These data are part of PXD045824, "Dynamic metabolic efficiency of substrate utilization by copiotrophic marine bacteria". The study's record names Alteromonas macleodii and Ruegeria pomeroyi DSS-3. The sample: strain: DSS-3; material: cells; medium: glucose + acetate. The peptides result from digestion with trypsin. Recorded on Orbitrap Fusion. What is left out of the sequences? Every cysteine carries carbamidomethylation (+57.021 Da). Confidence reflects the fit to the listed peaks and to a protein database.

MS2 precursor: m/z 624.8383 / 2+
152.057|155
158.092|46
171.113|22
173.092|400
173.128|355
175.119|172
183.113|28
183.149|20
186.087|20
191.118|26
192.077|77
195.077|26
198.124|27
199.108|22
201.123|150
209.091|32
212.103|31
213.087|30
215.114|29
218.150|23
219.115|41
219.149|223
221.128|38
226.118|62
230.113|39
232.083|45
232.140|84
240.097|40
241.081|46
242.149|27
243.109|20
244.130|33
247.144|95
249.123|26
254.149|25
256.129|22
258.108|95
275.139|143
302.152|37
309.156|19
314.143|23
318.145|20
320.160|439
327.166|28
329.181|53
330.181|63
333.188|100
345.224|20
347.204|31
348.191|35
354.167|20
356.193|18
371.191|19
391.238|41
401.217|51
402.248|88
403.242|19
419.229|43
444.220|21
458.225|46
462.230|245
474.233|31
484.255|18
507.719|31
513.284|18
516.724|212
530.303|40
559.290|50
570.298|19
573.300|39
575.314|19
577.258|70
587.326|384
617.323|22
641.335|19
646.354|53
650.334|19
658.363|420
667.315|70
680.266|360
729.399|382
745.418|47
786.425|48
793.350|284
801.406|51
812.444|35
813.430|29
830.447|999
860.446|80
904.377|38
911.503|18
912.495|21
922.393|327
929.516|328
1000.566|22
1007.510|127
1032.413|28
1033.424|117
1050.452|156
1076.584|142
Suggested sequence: TAFVTAAGQGIGR 99%
Modifications: none
Formula: C54H89N17O17
Calculated mass: 1247.6622 Da
Precursor mass error: -0.1 ppm
Cleavages seen: 11 of 12
From protein: Oxidoreductase, short chain dehydrogenase/reductase family (SPO2427, Q5LQR1)
Protein positions: 7-19
Species: Ruegeria pomeroyi
Observed mass: 1247.662 Da
Identified fragments:
* 158.092 = y1-NH3
* 171.113 = internal-GI
* 173.092 = b2
* 173.128 = internal-VT-CO
* 175.119 = y1
* 183.113 = internal-VT-H2O
* 186.087 = internal-GQ
* 201.123 = internal-VT
* 215.114 = y2-NH3
* 219.149 = internal-FV-CO
* 226.118 = internal-TAA-H2O
* 232.140 = y2
* 243.109 = internal-GQG
* 244.130 = internal-TAA
* 247.144 = internal-FV
* 302.152 = b3-H2O
* 314.143 = internal-AGQG
* 320.160 = b3
* 330.181 = internal-FVT-H2O
* 345.224 = y3
* 348.191 = internal-FVT
* 356.193 = internal-GQGI
* 401.217 = b4-H2O
* 402.248 = y4
* 419.229 = b4
* 530.303 = y5
* 570.298 = y6-NH3
* 573.300 = b6-H2O
* 587.326 = y6
* 641.335 = y7-NH3
* 658.363 = y7
* 729.399 = y8
* 812.444 = y9-H2O
* 830.447 = y9
* 911.503 = y10-H2O
* 912.495 = y10-NH3
* 929.516 = y10
* 1076.584 = y11